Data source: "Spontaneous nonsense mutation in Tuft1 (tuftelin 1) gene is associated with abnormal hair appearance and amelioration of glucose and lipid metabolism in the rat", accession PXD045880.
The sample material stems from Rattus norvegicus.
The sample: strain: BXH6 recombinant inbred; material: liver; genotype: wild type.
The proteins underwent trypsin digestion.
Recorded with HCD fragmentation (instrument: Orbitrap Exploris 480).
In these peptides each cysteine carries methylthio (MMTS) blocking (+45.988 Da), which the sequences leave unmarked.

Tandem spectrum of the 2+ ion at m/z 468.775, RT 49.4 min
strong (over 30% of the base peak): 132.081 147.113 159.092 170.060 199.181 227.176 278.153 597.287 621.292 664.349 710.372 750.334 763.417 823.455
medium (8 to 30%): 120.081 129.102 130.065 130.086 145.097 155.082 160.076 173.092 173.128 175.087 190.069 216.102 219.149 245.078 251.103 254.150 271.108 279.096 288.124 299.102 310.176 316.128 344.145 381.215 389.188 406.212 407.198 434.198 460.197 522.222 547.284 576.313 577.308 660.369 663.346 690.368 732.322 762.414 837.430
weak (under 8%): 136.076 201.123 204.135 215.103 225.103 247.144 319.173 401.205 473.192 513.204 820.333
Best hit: ILISEAYK [0.99]
Mods: none | Matched intensity: 25% | Backbone bonds with an ion: 6 of 7 | Protein: AFG3 like matrix AAA peptidase subunit 2 (Afg3l2, F1LN92) | Protein positions: 702-709 | Residues whose order the peaks leave open: S4-E5
Assigned peaks: {"129.10": "y1-H2O", "130.09": "y1-NH3", "136.08": "Imm-Y", "147.11": "y1", "199.18": "a2", "227.18": "b2", "310.18": "y2", "381.22": "y3", "401.21": "internal ISEA", "597.29": "y5", "710.37": "y6", "823.46": "y7"}
Probably mixed in: WEVDEMK (2+), giving y2 278.15, b2 316.13, y3 407.20, y4 522.22, y5 621.29, y6 750.33